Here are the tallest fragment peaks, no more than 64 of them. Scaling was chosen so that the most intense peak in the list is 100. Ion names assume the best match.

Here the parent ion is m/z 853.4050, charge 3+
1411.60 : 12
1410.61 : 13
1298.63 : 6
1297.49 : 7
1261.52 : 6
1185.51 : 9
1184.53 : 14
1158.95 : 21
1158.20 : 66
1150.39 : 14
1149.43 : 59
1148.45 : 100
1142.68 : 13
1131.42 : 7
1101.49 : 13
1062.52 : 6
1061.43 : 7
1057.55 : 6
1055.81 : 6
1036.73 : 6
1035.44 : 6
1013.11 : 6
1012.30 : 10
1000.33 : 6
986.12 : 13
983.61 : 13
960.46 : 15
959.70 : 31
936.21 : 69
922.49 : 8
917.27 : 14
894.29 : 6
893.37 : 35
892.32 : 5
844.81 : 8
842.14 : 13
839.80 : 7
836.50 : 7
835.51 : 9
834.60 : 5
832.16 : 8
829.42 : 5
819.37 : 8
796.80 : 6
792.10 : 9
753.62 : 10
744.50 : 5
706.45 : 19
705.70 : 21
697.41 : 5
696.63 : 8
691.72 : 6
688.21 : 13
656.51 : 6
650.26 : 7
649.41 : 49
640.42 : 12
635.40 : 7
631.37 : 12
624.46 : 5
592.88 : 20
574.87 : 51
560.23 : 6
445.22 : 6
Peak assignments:
  445.22 y4
  688.21 y6
  835.51 y7
  922.49 y8
  1148.45 y10
  574.87 y10(2+)
  1261.52 y11
  631.37 y11(2+)
  892.32 b7
  1184.53 b9
  592.88 b9(2+)
  1297.49 b10
  649.41 b10(2+)
  1410.61 b11
  705.70 b11(2+)
  936.21 b15(2+)
  1057.55 b17(2+)
  1101.49 b18(2+)
  1158.20 b19(2+)
  1131.42 y10-NH3
  640.42 b10-H2O(2+)
  1149.43 y10 M+1
  1185.51 b9 M+1
  1298.63 b10 M+1
  1411.60 b11 M+1
Best candidate: WFDKDTVYEILPESFQDSNPK
Confidence: confident, 99%
Molecular formula: C118H168N26O38
Mass error: -3.2 ppm
Explained intensity: 61%
Cleavages seen: 10 of 20
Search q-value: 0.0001
Neutral mass: 2557.193 Da
Residues the ladder does not order: W1-V7, Y8-E9, P12-E13, Q16-D17, P20-K21

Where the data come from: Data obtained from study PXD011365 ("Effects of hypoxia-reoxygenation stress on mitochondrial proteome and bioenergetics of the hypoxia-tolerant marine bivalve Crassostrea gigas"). Biological source: Magallana gigas. The study asks how hypoxia-reoxygenation stress changes mitochondrial function and the mitochondrial proteome and phosphoproteome of the hypoxia-tolerant Pacific oyster. Gill mitochondria from oysters exposed to normoxia (control), 24 h hypoxia, or hypoxia followed by 1 h reoxygenation were analysed. Total mitochondrial proteome (n=3 per condition) and phosphoprotein-enriched fractions (n=5 per condition) were measured. Sample conditions: material: gill mitochondria; extract: phosphoprotein-enriched mitochondrial proteins. Digest: trypsin. Fragments were measured at unit resolution, so match them within 0.5 m/z.